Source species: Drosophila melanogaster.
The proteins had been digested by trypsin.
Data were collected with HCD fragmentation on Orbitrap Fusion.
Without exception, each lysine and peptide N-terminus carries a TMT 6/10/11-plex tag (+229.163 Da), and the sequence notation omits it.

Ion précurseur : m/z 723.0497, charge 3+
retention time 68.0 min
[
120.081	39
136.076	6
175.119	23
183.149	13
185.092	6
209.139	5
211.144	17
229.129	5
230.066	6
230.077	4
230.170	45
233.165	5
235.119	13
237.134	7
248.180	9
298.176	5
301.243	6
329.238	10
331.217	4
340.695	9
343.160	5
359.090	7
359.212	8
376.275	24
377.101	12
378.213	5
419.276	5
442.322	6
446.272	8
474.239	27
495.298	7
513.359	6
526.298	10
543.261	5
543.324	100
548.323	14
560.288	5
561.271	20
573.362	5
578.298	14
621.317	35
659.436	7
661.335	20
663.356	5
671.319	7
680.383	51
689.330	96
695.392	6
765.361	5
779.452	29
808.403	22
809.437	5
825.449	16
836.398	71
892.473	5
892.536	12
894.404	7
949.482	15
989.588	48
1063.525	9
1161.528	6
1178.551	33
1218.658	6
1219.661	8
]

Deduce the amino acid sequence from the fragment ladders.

Precursor: m/z 723.0497; charge: 3+; neutral mass: 2166.127 Da.

With water plus a proton (19.018) as the starting point, the y ladder from the C-terminus reads:
y1 175.119: +156.101 = R
y ion 446.272: +271.153 = a gap that this step does not resolve
y ion 543.324: +97.052 = P
y ion 680.383: +137.059 = H
y ion 779.452: +99.069 = V
y ion 892.536: +113.084 = L/I
y ion 989.588: +97.052 = P
y ion 1218.658: +229.070 = a gap that fits D + N (order open)
Delta (MH+ - last y): 948.48 = a gap that this step does not resolve

b series from the N-terminal end, starting value H+ (1.007):
b1 359.212: +358.205 = E with the terminal +229.16
b2 474.239: +115.027 = D
b3 561.271: +87.032 = S
b4 689.330: +128.059 = Q
b5 836.398: +147.068 = F
b6 949.482: +113.084 = L/I
b7 1063.525: +114.043 = N
b8 1178.551: +115.026 = D

Together the steps give EDSQFLNDPLVHP[gap 271.153]R, with each open stretch written as its mass. Leu and Ile weigh the same, so both are written L.

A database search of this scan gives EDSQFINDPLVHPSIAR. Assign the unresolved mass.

The gap of 271.153 is SIA, calculated 271.153.
Peptide mass: 2166.127 Da (calculated).

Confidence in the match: confident
Fragment annotation:
543.324	y5
689.330	b4
836.398	b5
680.383	y6
989.588	y9
230.170	tag ion
120.081	immonium F
1178.551	b8
779.452	y7
474.239	b2
175.119	y1
808.403	a5
661.335	a4
561.271	b3
211.144	int. PL
949.482	b6
183.149	int. PL-CO
235.119	int. HP
892.536	y8
526.298	y5-NH3
1063.525	b7
340.695	y6(2+)
1219.661	y11+i
446.272	y4
359.212	b1
495.298	y9(2+)
671.319	b4-H2O
237.134	int. VH
185.092	int. PS
1161.528	b8-NH3
1218.658	y11
543.261	b3-H2O
298.176	int. PSI
663.356	y6-NH3
209.139	int. VH-CO
229.129	y2-NH3
343.160	int. IND
230.077	int. ND
331.217	a1